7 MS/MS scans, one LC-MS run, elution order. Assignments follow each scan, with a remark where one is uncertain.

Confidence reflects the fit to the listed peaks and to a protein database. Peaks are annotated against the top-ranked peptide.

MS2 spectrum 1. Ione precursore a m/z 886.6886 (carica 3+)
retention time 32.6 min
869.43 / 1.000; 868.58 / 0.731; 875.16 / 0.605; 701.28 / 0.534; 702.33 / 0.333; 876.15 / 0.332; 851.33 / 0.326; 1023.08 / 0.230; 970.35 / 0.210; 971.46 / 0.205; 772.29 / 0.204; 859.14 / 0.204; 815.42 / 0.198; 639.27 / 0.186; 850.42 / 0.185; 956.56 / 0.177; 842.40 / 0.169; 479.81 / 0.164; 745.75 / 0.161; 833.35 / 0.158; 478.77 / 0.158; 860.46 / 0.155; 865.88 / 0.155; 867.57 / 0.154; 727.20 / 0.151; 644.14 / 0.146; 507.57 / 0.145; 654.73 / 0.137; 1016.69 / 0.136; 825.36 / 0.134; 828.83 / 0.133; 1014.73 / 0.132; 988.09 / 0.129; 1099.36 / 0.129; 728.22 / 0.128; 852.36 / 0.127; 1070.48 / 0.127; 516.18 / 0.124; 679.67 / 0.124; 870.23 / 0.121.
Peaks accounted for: 701.28 = y9, 970.35 = b21-H2O++, 772.29 = y10, 859.14 = y11, 956.56 = y12, 745.75 = y17++, 478.77 = y12++, 644.14 = y8, 516.18 = y6, 679.67 = y16++
Interpretation: MYQGGAGGDM(+15.99)GGAMDDDGPSAGGASGAGPK
How sure: weak, 40%
Other possibilities: MYQGGAGGDMGGAM(+15.99)DDDGPSAGGASGAGPK (very weak, 25%); M(+15.99)YQGGAGGDMGGAMDDDGPSAGGASGAGPK (very weak, 25%)
The site of the modification is ambiguous.
Precursor neutral mass: 2657.044 Da

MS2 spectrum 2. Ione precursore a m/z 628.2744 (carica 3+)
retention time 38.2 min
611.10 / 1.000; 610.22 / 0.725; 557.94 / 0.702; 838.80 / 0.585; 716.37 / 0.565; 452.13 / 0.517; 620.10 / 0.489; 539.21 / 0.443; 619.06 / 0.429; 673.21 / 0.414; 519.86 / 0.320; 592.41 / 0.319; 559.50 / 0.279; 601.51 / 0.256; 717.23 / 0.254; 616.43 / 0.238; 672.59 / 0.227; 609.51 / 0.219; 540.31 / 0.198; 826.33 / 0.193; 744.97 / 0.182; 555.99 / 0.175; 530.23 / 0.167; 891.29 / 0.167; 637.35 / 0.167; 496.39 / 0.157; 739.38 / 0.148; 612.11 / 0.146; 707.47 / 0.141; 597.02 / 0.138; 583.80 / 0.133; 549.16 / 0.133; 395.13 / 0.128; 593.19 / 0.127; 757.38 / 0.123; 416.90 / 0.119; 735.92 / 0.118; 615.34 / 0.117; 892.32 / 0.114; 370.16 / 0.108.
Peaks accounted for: 610.22 = y6, 716.37 = b13++, 452.13 = y4, 539.21 = y5, 673.21 = b12++, 540.31 = y5 isotope, 826.33 = b15++, 744.97 = b14++, 637.35 = b11++ or b5, 739.38 = y7-H2O, 707.47 = b13-H2O++, 395.13 = y3, 757.38 = y7, 735.92 = b14-H2O++
Interpretation: KSEYEDASSEFASGYGR
How sure: strong, 90%
Modifications: none
Precursor mass error: -0.2 ppm
Precursor neutral mass: 1881.801 Da
Order taken from the database: K1-E10, G16-R17

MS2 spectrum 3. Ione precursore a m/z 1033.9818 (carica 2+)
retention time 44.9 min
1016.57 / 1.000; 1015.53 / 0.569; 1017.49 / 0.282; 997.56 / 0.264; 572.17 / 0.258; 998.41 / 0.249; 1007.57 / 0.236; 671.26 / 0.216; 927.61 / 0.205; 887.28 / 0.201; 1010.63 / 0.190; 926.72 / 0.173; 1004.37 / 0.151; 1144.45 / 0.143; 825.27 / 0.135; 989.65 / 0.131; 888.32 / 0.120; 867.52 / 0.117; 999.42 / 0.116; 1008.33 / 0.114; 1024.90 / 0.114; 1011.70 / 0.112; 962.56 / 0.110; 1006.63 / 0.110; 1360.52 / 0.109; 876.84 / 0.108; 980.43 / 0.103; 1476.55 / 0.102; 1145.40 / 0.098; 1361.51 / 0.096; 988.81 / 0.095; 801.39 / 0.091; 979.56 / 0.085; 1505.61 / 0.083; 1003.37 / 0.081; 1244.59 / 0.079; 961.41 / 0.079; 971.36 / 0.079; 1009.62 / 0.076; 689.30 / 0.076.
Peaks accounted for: 1016.57 = y8, 1017.49 = y8 isotope, 671.26 = y5, 887.28 = y7, 926.72 = y15++, 1144.45 = y9, 888.32 = y7 isotope, 1024.90 = precursor-H2O++, 1360.52 = y11, 876.84 = y14++, 1145.40 = y9 isotope, 1361.51 = y11 isotope, 689.30 = b6-H2O
Interpretation: LTTFEDSEKESEYGYIR
How sure: strong, 90%
Modifications: none
Precursor mass error: +0.5 ppm
Precursor neutral mass: 2065.949 Da
Order taken from the database: L1-T2, F4-D6, S7-E8, S11-E12, Y13-R17

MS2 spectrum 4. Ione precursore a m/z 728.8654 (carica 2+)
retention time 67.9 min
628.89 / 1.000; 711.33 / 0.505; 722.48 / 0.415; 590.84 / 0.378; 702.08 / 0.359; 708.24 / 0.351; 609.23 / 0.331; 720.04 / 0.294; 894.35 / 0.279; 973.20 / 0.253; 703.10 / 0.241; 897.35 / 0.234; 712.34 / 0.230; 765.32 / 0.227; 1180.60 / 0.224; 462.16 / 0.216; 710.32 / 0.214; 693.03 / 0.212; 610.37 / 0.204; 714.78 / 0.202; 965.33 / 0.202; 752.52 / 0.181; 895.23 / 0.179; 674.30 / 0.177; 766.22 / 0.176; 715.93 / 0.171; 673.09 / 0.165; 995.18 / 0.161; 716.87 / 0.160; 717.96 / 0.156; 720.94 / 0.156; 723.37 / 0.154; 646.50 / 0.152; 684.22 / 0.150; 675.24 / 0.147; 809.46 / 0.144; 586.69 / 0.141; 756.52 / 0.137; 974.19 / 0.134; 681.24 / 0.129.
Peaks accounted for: 708.24 = y6, 609.23 = y5, 720.04 = precursor-H2O++, 894.35 = y8, 765.32 = y7, 462.16 = y4, 965.33 = y9, 895.23 = y8 isotope
Interpretation: FASWAEGVFSTVR
How sure: very strong, 99%
Modifications: none
Precursor mass error: +1.1 ppm
Precursor neutral mass: 1455.716 Da
Order taken from the database: F1-W4, S10-R13

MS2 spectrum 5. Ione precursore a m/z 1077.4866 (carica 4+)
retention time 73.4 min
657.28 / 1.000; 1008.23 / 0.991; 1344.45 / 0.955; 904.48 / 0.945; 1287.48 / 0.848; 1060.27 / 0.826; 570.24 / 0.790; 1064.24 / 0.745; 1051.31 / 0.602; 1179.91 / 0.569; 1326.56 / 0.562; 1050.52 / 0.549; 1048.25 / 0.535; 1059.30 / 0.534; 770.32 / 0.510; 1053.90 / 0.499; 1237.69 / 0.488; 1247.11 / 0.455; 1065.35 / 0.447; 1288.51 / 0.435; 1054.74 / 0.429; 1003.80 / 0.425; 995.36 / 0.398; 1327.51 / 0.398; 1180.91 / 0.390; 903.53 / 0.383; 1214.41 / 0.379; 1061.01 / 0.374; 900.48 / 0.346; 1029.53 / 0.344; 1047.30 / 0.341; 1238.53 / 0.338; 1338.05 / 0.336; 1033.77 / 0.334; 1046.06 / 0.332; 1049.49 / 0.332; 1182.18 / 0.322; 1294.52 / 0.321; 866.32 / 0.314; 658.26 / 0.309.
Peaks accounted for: 657.28 = y6, 570.24 = y5, 1064.24 = b9, 1059.30 = b20++, 770.32 = y7, 1065.35 = b9 isotope, 1338.05 = y23++, 658.26 = y6 isotope
Interpretation: DFDIEGC(+57.02)QVPGPASC(+57.02)NSEPGKNWWEGAQYQELSPVQAR
How sure: weak, 60%
Precursor neutral mass: 4305.917 Da

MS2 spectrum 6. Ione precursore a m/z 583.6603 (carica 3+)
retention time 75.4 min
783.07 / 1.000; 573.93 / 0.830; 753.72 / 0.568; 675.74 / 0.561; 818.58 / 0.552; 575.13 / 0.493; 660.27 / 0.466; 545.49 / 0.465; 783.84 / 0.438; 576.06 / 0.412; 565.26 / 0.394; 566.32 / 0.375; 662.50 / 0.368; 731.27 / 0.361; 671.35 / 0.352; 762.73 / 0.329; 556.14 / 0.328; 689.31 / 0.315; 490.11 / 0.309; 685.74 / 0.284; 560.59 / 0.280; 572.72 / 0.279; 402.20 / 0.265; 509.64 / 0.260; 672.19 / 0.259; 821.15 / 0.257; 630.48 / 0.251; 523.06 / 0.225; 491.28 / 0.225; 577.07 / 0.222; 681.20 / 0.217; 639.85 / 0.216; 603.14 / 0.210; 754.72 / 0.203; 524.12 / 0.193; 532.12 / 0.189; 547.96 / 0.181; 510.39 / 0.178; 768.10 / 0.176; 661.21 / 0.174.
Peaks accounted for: 783.07 = y15++, 573.93 = b12++, 818.58 = y16++, 660.27 = y6, 545.49 = b11++, 731.27 = y7, 490.11 = y4, 509.64 = b10++, 630.48 = b13++, 603.14 = y5, 661.21 = y6 isotope
Interpretation: IAGGLEHLVQAGLDSLR
How sure: strong, 90%
Modifications: none
Precursor mass error: +0.6 ppm
Precursor neutral mass: 1747.959 Da
Order taken from the database: G3-Q10, D14-R17

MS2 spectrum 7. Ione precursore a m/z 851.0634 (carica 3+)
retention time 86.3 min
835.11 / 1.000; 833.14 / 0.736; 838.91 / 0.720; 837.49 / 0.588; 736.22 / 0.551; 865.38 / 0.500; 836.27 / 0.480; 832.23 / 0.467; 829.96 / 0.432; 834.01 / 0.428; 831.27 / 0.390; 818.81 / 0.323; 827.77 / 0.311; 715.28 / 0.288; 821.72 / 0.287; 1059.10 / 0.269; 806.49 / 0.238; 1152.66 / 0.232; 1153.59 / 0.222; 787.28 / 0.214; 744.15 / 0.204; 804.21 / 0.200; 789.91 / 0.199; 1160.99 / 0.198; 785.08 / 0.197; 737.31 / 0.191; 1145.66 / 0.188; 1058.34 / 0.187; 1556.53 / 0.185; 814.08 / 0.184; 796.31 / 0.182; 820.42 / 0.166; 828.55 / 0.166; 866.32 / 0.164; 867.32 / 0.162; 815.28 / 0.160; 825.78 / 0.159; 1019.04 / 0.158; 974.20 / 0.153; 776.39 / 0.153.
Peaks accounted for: 835.11 = b16-H2O++, 736.22 = y7, 865.38 = y8, 715.28 = b13++, 787.28 = b15++, 744.15 = b14++, 1160.99 = b22++, 737.31 = y7 isotope, 1145.66 = y21-H2O++, 1058.34 = b20++, 796.31 = b8, 866.32 = y8 isotope
Interpretation: SGVFGAYNYDELLGSLEGNEGFGR
How sure: weak, 60%
Precursor neutral mass: 2550.168 Da

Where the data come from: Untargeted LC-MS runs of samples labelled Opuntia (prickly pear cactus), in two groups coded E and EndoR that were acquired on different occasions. The digesting enzyme was trypsin. Fragmentation type: CID. The fragment scans are low resolution (about ±0.5 m/z).